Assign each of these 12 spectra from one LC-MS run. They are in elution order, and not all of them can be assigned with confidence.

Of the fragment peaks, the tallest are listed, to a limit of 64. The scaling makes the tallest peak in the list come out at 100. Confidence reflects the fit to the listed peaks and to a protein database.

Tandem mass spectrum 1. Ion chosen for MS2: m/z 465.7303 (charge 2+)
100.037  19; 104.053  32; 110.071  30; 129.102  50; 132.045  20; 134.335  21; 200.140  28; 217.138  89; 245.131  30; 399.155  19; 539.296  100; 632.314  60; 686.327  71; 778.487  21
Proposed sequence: MLM(ox)PSHAK, probability 90%
Elemental formula: C39H67N11O11S2
Precursor mass error: -0.3 ppm
Bonds covered: 2 of 7
Measured neutral mass: 929.446 Da
Labelled peaks:
539.30  y5
686.33  y6
245.13  b2
129.10  y1-18
200.14  y2-18
217.14  a2
104.05  Imm-M
110.07  Imm-H

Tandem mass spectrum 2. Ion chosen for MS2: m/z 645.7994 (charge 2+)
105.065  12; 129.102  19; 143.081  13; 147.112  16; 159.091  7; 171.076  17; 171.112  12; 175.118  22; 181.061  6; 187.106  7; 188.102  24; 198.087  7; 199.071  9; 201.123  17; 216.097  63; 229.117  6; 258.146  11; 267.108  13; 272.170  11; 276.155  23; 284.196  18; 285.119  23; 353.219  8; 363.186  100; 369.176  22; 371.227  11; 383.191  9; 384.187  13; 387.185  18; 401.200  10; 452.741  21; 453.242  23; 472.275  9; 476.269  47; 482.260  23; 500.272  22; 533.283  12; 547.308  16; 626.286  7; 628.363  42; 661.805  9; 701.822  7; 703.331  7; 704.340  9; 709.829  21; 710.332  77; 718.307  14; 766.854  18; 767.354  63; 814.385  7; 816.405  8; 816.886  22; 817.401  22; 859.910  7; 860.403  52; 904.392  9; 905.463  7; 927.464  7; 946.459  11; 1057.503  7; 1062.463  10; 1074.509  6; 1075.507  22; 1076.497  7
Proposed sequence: M(ox)SELEEFHPR, probability 55% or YDDFVSSISEK selected as M+1, probability 15%
Different peptides fit this precursor.
Measured neutral mass: 1289.584 Da
Labelled peaks (best match):
175.12  y1
272.17  y2
814.39  y6
927.46  y7
171.08  b2-64

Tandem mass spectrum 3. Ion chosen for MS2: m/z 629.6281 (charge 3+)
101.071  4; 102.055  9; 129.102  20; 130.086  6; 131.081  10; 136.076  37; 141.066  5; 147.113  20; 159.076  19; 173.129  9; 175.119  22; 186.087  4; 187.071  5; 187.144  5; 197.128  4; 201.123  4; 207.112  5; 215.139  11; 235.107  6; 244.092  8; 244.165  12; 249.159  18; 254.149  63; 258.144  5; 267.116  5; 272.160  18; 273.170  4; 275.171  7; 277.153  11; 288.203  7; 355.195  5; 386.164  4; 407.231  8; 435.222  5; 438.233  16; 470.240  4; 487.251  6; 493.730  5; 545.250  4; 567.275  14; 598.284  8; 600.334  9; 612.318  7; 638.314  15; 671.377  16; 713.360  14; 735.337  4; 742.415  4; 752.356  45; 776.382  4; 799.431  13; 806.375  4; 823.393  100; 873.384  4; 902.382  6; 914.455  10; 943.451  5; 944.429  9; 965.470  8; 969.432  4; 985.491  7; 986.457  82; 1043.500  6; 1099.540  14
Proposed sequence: QLSSENGGEADGAALNEPK, probability 45% or QLSSENGGEADGAAINEPK, probability 45%
These differ only by I and L, which have the same mass.
Measured neutral mass: 1885.862 Da
Labelled peaks (best match):
147.11  y1
244.17  y2
487.25  y4
600.33  y5
671.38  y6
742.42  y7
799.43  y8
914.46  y9
985.49  y10
545.25  b5
902.38  b9
129.10  y1-18
130.09  y1-17
355.20  y3-18
101.07  a1
102.06  Imm-E
Probably mixed in: ASLYANAEYQK (2+), giving b2 159.08, b3 272.16, y2 275.17, b4 435.22, y3 438.23, y4 567.28, y5 638.31, y6 752.36, y7 823.39, y8 986.46, y9 1099.54

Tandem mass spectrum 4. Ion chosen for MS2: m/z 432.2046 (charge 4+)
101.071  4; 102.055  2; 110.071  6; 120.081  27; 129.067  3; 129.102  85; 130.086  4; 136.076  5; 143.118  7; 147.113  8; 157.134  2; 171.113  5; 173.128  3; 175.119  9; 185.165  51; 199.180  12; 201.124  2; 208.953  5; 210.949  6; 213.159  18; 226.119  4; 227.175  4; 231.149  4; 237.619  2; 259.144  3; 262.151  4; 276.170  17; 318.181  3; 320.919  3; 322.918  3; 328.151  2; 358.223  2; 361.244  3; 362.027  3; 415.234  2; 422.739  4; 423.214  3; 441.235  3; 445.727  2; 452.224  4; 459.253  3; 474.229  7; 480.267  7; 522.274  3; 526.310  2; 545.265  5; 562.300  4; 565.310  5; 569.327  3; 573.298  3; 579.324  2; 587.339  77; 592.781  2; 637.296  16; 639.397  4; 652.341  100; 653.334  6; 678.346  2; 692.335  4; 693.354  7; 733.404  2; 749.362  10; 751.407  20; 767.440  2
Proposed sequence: AGNDALFM(ox)HC(cam)LPAHR, probability 90%
Elemental formula: C73H112N24O21S2
Precursor mass error: +1.0 ppm
Bonds covered: 5 of 14
Measured neutral mass: 1724.789 Da
Labelled peaks:
175.12  y1
480.27  y4
445.73  y7^2
592.78  y9^2
129.07  b2
101.07  a2
110.07  Imm-H
120.08  Imm-F

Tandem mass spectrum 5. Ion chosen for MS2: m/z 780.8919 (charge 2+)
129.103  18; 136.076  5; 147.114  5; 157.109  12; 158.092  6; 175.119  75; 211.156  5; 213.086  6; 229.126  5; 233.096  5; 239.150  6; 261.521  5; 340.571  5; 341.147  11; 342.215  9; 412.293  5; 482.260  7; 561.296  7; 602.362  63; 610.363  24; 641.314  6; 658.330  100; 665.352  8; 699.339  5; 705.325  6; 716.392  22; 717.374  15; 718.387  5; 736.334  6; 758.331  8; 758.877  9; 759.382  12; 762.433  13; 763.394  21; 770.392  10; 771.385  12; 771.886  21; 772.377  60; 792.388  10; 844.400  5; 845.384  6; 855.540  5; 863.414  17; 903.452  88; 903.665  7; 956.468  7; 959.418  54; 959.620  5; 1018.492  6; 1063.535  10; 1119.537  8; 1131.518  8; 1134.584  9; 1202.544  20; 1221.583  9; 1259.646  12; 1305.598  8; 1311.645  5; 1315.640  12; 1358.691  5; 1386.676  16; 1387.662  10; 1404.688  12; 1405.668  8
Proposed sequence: RVWTDGEDTAALAR, probability 99%
Elemental formula: C66H105N21O23
Precursor mass error: +0.0 ppm
Bonds covered: 11 of 13
Protein: Fumarate hydratase class I (fumA, Q1MFT1)
Position in protein: 114-127
Measured neutral mass: 1559.769 Da
Labelled peaks:
175.12  y1
602.36  y6
903.45  y9
1018.49  y10
1119.54  y11
1305.60  y12
1404.69  y13
658.33  b5
844.40  b7
959.42  b8
1131.52  b10
1202.54  b11
1315.64  b12
1386.68  b13
157.11  y1-18
158.09  y1-17
229.13  y2-17
342.22  y3-17
1387.66  y13-17
239.15  b2-17
641.31  b5-17
771.89  prec-18^2
772.38  prec-17^2

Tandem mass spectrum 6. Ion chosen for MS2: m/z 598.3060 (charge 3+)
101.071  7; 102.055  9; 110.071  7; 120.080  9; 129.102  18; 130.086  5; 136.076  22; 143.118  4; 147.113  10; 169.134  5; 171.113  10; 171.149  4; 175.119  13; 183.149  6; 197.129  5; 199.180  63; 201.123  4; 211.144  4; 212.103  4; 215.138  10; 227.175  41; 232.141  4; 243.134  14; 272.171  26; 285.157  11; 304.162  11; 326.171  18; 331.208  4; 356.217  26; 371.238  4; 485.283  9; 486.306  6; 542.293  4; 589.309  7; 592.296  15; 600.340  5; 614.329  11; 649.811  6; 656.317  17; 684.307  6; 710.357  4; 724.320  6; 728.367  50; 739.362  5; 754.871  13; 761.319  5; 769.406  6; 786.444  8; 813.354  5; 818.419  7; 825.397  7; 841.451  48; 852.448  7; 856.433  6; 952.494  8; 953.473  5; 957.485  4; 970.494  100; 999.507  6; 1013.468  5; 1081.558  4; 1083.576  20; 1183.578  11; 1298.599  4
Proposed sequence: LGNPLDPETSLGPM(ox)AHK, probability 90%
Elemental formula: C77H125N21O26S
Precursor mass error: +7.6 ppm
Bonds covered: 9 of 16
Measured neutral mass: 1791.896 Da
Labelled peaks:
147.11  y1
656.32  y6
769.41  y7
856.43  y8
957.49  y9
1183.58  y11
592.30  y11^2
1298.60  y12
649.81  y12^2
754.87  y14^2
171.11  b2
285.16  b3
129.10  y1-18
130.09  y1-17
818.42  b8-18
143.12  a2
102.06  Imm-E
110.07  Imm-H
Probably mixed in: ILEINENVPR (2+), giving y1 175.12, b2 227.18, y2 272.17, b3 356.22, y3 371.24, y4 485.28, y5 614.33, y6 728.37, y7 841.45, y8 970.49, y9 1083.58

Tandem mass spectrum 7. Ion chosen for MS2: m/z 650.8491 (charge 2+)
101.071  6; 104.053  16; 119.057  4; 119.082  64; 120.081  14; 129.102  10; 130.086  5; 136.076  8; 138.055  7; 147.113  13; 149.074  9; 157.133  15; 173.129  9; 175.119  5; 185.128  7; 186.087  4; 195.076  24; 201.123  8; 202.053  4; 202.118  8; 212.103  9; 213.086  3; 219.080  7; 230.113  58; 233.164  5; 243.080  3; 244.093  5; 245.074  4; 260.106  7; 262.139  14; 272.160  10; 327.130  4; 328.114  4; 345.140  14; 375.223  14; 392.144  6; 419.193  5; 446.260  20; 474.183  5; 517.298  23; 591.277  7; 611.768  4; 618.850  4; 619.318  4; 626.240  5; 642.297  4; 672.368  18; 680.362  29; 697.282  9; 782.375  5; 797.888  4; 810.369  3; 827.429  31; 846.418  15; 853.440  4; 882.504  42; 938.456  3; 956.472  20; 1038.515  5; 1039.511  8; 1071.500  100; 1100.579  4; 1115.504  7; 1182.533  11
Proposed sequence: TVAM(ox)PIPALSER, probability 90%
Elemental formula: C56H97N15O18S
Precursor mass error: -1.6 ppm
Bonds covered: 5 of 11
Measured neutral mass: 1299.684 Da
Labelled peaks:
175.12  y1
672.37  y6
882.50  y8
1100.58  y10
201.12  b2
272.16  b3
419.19  b4
173.13  a2
618.85  prec-64^2
104.05  Imm-M
Probably mixed in: TQDEFYAALDK (2+), giving y1 147.11, b2 230.11, y2 262.14, b3 345.14, y3 375.22, y4 446.26, b4 474.18, y5 517.30, y6 680.36, y7 827.43, y8 956.47, y9 1071.50

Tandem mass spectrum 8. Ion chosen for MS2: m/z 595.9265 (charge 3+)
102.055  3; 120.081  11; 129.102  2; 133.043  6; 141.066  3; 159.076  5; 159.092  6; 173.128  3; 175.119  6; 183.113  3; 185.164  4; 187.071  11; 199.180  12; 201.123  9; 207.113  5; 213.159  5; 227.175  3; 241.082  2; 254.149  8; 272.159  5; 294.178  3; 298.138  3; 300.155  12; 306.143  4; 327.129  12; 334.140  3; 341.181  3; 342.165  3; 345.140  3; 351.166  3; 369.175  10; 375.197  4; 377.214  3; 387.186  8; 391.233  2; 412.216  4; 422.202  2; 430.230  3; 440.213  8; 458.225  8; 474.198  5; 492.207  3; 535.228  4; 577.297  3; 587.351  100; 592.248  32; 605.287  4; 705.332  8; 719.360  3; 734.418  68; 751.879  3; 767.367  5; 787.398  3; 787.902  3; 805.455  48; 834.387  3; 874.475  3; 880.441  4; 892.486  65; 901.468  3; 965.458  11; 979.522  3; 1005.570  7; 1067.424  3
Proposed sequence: VGVGC(cam)FVDSC(cam)IGC(cam)AER, probability 90%
Elemental formula: C72H116N22O25S3
Precursor mass error: -3.8 ppm
Bonds covered: 7 of 15
Measured neutral mass: 1784.758 Da
Labelled peaks:
175.12  y1
375.20  y3
535.23  y4
592.25  y5
705.33  y6
1067.42  y9
719.36  b7
834.39  b8
129.10  a2
102.06  Imm-E
120.08  Imm-F
133.04  Imm-C(cam)
Probably mixed in: ADLSAFPITTR (2+), giving b2 187.07, b3 300.16, y3 377.21, b4 387.19, b5 458.23, y5 587.35, y6 734.42, y7 805.46, y8 892.49, y9 1005.57

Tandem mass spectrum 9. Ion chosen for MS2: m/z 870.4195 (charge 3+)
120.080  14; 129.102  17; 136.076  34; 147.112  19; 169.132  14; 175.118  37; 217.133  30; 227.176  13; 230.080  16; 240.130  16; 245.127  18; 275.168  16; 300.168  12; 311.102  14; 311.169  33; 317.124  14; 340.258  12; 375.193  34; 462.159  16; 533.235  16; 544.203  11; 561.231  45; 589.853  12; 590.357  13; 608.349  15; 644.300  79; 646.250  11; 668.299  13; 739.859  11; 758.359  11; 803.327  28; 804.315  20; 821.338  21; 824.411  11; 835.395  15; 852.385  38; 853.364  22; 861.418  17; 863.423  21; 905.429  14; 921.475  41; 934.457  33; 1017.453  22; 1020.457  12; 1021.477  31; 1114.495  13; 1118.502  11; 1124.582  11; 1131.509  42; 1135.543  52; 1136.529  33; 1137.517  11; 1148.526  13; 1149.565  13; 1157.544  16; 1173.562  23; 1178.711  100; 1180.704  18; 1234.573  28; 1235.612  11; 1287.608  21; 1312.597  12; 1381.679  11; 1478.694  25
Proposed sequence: QTTGQM(ox)ASPVNPFVNSAMNETIQK, probability 90%
Elemental formula: C109H177N31O39S2
Precursor mass error: +4.0 ppm
Bonds covered: 10 of 23
Protein: DUF937 domain-containing protein (RL0853, Q1ML05)
Position in protein: 137-160
Measured neutral mass: 2608.237 Da
Labelled peaks:
147.11  y1
275.17  y2
863.42  y7
934.46  y8
1021.48  y9
1135.54  y10
1381.68  y12
1478.69  y13
739.86  y13^2
821.34  b8
1017.45  b10
1131.51  b11
129.10  y1-18
1118.50  y10-17
646.25  b6-17
803.33  b8-18
804.32  b8-17
1114.50  b11-17
311.17  int. PVN
317.12  int. AMN
120.08  Imm-F

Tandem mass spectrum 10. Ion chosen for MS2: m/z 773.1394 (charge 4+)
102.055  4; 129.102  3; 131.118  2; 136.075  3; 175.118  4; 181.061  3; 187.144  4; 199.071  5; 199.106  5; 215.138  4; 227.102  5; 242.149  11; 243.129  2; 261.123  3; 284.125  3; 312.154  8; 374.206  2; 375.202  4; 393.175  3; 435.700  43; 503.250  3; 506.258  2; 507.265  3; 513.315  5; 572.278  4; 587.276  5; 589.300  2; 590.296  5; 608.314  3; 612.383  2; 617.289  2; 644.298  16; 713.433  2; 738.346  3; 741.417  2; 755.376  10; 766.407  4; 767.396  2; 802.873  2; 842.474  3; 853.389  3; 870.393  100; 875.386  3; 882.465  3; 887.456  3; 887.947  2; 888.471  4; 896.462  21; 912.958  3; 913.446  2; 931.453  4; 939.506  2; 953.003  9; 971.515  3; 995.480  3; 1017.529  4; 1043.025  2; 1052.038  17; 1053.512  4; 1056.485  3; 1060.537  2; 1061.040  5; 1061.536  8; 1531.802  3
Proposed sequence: LQLEKEFGDKIETPYLESVPEGPDAER, probability 99%
Elemental formula: C137H213N33O48
Precursor mass error: +1.4 ppm
Bonds covered: 14 of 26
Measured neutral mass: 3088.528 Da
Labelled peaks:
175.12  y1
375.20  y3
587.28  y5
644.30  y6
870.39  y8
435.70  y8^2
1056.49  y10
242.15  b2
741.42  b6
888.47  b7
1060.54  b9
1531.80  b13
766.41  b13^2
896.46  b15^2
953.00  b16^2
1017.53  b17^2
1061.04  b18^2
887.46  b15-18^2
887.95  b15-17^2
1052.04  b18-18^2
199.11  int. TP
227.10  int. PE
261.12  int. PY
284.13  int. PEG
374.21  int. PYL
503.25  int. PYLE
102.06  Imm-E
136.08  Imm-Y
1061.54  b18^2 iso1

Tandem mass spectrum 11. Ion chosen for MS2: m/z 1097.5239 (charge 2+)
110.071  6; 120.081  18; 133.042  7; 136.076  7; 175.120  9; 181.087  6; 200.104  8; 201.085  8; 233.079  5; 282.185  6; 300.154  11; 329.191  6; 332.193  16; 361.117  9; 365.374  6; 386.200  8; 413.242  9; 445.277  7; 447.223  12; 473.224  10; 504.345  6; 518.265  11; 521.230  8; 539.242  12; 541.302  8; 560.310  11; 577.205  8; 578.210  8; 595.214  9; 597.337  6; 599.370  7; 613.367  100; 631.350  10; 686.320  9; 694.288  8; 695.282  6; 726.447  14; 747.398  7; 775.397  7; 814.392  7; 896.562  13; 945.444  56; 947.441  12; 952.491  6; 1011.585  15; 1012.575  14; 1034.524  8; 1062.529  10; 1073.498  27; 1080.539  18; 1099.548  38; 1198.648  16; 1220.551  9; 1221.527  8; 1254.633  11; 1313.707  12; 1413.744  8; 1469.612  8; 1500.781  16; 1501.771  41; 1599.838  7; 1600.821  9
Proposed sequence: AEC(cam)SFVSTDWDGIIPALNAK, probability 99%
Elemental formula: C97H148N24O32S
Precursor mass error: -3.6 ppm
Bonds covered: 11 of 19
Measured neutral mass: 2193.033 Da
Labelled peaks:
332.19  y3
445.28  y4
613.37  y6
726.45  y7
896.56  y9
1011.59  y10
1413.74  y13
1500.78  y14
1599.84  y15
201.09  b2
361.12  b3
595.21  b5
694.29  b6
577.21  b5-18
120.08  Imm-F
133.04  Imm-C(cam)

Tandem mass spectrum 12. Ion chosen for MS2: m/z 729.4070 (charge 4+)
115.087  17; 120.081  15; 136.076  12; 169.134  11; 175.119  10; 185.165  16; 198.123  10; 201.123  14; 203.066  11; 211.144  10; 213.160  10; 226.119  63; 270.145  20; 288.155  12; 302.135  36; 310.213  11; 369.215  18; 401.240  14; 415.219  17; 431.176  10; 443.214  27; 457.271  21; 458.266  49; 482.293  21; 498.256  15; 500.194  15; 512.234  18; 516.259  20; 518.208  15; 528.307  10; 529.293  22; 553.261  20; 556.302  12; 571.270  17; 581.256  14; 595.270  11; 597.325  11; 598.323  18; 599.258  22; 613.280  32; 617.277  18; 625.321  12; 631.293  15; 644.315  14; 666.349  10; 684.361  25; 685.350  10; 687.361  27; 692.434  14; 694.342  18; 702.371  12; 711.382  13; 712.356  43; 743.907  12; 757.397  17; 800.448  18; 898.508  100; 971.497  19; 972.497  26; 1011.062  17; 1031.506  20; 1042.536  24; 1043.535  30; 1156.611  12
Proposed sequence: SDPATVIPLPQPVLLPVESSAERFPVR, probability 90%
Elemental formula: C133H216N34O39
Precursor mass error: +0.9 ppm
Bonds covered: 9 of 26
Measured neutral mass: 2913.599 Da
Labelled peaks:
175.12  y1
687.36  y12^2
743.91  y13^2
800.45  y14^2
898.51  y16^2
1011.06  y18^2
203.07  b2
571.27  b6
684.36  b7
553.26  b6-18
666.35  b7-18
270.15  int. PAT
310.21  int. VIP
369.22  int. PATV
120.08  Imm-F

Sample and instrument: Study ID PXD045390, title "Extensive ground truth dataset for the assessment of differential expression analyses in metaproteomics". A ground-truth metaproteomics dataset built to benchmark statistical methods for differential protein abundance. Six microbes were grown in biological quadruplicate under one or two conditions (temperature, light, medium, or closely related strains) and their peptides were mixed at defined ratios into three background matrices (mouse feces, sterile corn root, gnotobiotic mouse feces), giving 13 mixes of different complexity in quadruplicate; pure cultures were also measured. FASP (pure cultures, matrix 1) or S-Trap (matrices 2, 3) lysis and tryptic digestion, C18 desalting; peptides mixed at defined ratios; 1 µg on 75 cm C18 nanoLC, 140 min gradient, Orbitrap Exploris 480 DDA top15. Enzyme used for proteolysis: trypsin. Instrument: Orbitrap Exploris 480 (fragmentation by HCD).